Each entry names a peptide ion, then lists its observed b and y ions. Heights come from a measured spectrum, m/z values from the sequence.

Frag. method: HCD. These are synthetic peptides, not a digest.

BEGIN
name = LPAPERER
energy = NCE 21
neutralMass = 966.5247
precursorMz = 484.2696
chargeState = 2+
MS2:
175.119=905 "y1"
211.144=188 "b2"
343.683=377 "y5^2"
379.201=938 "y6^2"
427.728=1000 "y7^2"
460.263=527 "y3"
508.277=444 "b5"
686.358=252 "y5"
793.420=785 "b7"
END

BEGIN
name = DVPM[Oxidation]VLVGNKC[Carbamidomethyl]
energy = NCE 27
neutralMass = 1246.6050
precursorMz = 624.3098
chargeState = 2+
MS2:
179.048=70 "y1"
215.103=30 "b2"
307.143=18 "y2"
312.155=4 "b3"
421.186=8 "y3"
459.191=6 "b4"
468.736=5 "y8^2"
478.208=77 "y4"
517.262=1000 "y9^2"
535.289=2 "b10^2"
558.259=12 "b5"
566.796=4 "y10^2"
577.276=56 "y5"
671.343=14 "b6"
690.360=53 "y6"
770.412=9 "b7"
789.429=44 "y7"
827.433=2 "b8"
936.464=15 "y8"
1033.517=68 "y9"
1069.571=2 "b10"
END

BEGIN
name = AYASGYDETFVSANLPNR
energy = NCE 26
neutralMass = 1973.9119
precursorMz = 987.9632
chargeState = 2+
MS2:
175.119=35 "y1"
235.108=191 "b2"
289.162=29 "y2"
306.145=134 "b3"
386.215=875 "y3"
393.177=77 "b4"
450.198=92 "b5"
499.299=215 "y4"
613.262=80 "b6"
613.342=194 "y5"
684.379=273 "y6"
728.289=90 "b7"
771.411=1000 "y7"
835.394=98 "y15^2"
857.331=81 "b8"
870.479=490 "y8"
870.913=120 "y16^2"
958.379=99 "b9"
1017.548=413 "y9"
1105.447=89 "b10"
1118.595=357 "y10"
1204.516=132 "b11"
1247.638=194 "y11"
1291.548=44 "b12"
1362.665=369 "y12"
1476.628=21 "b14"
1525.728=90 "y13"
1582.750=121 "y14"
1589.712=82 "b15"
1669.782=65 "y15"
END

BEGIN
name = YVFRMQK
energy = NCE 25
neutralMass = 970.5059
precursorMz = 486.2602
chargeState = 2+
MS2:
147.113=123 "y1"
263.139=207 "b2"
275.171=14 "y2"
355.194=49 "y5^2"
404.729=116 "y6^2"
406.212=15 "y3"
413.207=19 "b6^2"
562.313=44 "y4"
566.309=16 "b4"
709.381=1000 "y5"
808.450=160 "y6"
825.408=216 "b6"
END

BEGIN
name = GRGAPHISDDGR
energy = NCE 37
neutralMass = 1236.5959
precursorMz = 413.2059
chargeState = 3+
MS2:
175.119=537 "y1"
214.130=62 "b2"
220.124=171 "b5^2"
232.140=1000 "y2"
271.151=90 "b3"
288.654=239 "b6^2"
342.188=694 "b4"
347.167=430 "y3"
439.241=378 "b5"
549.226=544 "y5"
576.300=332 "b6"
662.310=279 "y6"
END

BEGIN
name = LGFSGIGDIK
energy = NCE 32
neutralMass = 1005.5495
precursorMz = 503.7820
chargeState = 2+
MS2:
147.113=337 "y1"
171.113=459 "b2"
260.197=494 "y2"
318.181=112 "b3"
375.224=80 "y3"
405.213=72 "b4"
418.729=98 "y8^2"
432.245=283 "y4"
462.235=55 "b5"
545.329=116 "y5"
575.319=28 "b6"
602.351=651 "y6"
689.383=1000 "y7"
747.367=58 "b8"
836.451=357 "y8"
893.473=840 "y9"
END

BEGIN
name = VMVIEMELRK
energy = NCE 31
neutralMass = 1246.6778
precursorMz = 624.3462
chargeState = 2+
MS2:
147.113=407 "y1"
231.116=937 "b2"
330.185=313 "b3"
416.298=75 "y3"
459.758=182 "y7^2"
509.292=199 "y8^2"
545.341=86 "y4"
572.311=50 "b5"
574.812=194 "y9^2"
676.381=329 "y5"
805.424=721 "y6"
918.508=1000 "y7"
1017.576=675 "y8"
END

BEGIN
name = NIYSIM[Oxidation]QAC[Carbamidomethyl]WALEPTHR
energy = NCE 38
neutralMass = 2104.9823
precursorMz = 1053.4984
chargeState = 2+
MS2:
175.119=358 "y1"
228.134=622 "b2"
312.178=113 "y2"
391.198=176 "b3"
413.226=43 "y3"
478.230=100 "b4"
510.278=1000 "y4"
639.321=233 "y5"
752.405=200 "y6"
823.442=282 "y7"
1009.521=190 "y8"
1169.552=208 "y9"
1240.589=246 "y10"
1368.648=114 "y11"
END